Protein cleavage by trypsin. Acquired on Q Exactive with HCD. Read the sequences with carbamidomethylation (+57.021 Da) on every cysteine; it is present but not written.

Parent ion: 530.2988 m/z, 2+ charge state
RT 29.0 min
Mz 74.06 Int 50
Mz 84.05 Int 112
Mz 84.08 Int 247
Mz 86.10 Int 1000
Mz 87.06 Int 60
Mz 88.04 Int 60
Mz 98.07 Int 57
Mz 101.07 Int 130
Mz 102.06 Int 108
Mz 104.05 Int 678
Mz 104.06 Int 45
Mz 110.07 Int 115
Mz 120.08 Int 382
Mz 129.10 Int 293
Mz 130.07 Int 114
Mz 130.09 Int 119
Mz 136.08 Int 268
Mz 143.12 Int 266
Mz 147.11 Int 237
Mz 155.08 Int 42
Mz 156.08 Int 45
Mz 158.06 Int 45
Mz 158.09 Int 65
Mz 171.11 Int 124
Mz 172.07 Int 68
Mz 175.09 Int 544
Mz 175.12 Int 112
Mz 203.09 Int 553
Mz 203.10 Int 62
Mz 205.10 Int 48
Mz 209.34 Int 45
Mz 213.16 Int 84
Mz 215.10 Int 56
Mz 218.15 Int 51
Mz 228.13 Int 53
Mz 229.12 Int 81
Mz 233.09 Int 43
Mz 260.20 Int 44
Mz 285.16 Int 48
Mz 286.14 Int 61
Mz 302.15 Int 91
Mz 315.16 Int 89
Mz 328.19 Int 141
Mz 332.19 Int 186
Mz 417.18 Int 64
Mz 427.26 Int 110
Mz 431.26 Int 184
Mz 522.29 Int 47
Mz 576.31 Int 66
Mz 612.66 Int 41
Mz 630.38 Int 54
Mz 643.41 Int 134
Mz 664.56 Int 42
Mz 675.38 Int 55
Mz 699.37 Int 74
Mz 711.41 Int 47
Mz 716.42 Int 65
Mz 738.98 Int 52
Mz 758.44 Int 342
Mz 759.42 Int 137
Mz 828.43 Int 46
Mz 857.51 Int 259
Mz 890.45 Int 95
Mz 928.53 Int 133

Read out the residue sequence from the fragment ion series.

Precursor: m/z 530.2988; charge: 2+; neutral mass: 1058.583 Da.

y series read C-terminus first; origin at water plus a proton (19.018):
y1 147.11: +128.09 = K
y2 218.15: +71.04 = A
y3 332.19: +114.04 = N
y4 431.26: +99.07 = V
y6 643.41: +212.15 = a gap that fits L/I + V (order open)
y7 758.44: +115.03 = D
y8 857.51: +99.07 = V
Step from the final y ion to the whole peptide (MH+): 202.08 = a gap that fits A + M, or T + T (order open)

Take a proton (1.007) as the start and read the b series from the N-terminus:
b2 203.09: +202.08 = a gap that fits A + M, or T + T (order open)
b3 302.15: +99.06 = V
b4 417.18: +115.03 = D

Partial sequence: [gap 202.08]VD[gap 212.15]VNAK.

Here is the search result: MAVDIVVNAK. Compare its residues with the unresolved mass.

MA accounts for the 202.08 gap (calc. 202.078).
IV accounts for the 212.15 gap (calc. 212.152).
The peptide's calculated mass is 1058.579 Da.

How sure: 99%
Annotation: 86.10 [immonium L/I], 104.05 [immonium M], 203.09 [b2+], 175.09 [a2+], 758.44 [y7+], 129.10 [y1-H2O+], 143.12 [int AV-CO], 857.51 [y8+], 84.08 [immonium K-NH3], 147.11 [y1+], 332.19 [y3+], 431.26 [y4+], 328.19 [int VDI], 643.41 [y6+], 171.11 [int AV], 130.09 [y1-NH3+], 427.26 [int VDIV], 302.15 [b3+], 315.16 [y3-NH3+], 213.16 [int IV], 229.12 [int DI], 417.18 [b4+], 286.14 [int AVD], 87.06 [immonium N], 88.04 [immonium D], 215.10 [int VD], 218.15 [y2+], 285.16 [int VNA]